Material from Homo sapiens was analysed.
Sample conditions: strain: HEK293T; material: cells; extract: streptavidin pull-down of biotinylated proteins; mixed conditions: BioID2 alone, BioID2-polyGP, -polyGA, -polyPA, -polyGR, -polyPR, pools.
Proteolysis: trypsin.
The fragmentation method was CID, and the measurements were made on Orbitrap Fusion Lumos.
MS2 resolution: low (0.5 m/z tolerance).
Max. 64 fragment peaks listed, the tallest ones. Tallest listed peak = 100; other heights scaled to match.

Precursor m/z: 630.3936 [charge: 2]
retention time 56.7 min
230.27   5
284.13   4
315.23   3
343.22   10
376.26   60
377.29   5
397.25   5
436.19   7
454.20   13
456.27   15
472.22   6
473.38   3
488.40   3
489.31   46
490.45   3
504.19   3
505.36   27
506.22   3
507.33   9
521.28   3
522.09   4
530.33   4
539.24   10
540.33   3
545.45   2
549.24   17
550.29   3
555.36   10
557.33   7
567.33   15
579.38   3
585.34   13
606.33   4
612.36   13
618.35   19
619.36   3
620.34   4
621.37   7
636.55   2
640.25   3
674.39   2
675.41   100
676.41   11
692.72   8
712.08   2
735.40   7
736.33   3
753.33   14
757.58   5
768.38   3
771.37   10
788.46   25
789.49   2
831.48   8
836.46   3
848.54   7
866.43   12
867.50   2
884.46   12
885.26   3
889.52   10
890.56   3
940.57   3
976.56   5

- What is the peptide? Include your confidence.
  LGLSTLGELK(tmt) [99%]

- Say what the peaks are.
    284.13 b(3)
  343.22 a(4)
  376.26 y(1)
  377.29 y(1) iso1
  454.20 b(5)-H2O
  472.22 b(5)
  489.31 y(2)
  490.45 y(2) iso1
  557.33 a(6)
  567.33 b(6)-H2O
  585.34 b(6)
  618.35 y(3)
  619.36 y(3) iso1
  621.37 parent-H2O 2+
  675.41 y(4)
  676.41 y(4) iso1
  753.33 b(8)-H2O
  771.37 b(8)
  788.46 y(5)
  789.49 y(5) iso1
  866.43 b(9)-H2O
  867.50 b(9)-H2O iso1
  884.46 b(9)
  885.26 b(9) iso1
  889.52 y(6)
  890.56 y(6) iso1
  976.56 y(7)

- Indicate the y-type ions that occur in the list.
  y1, y2, y3, y4, y5, y6 and y7.

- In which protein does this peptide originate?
  Tumor protein D54 (TPD52L2, O43399), residues 81 to 90.

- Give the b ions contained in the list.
  b3, b5, b6, b8 and b9.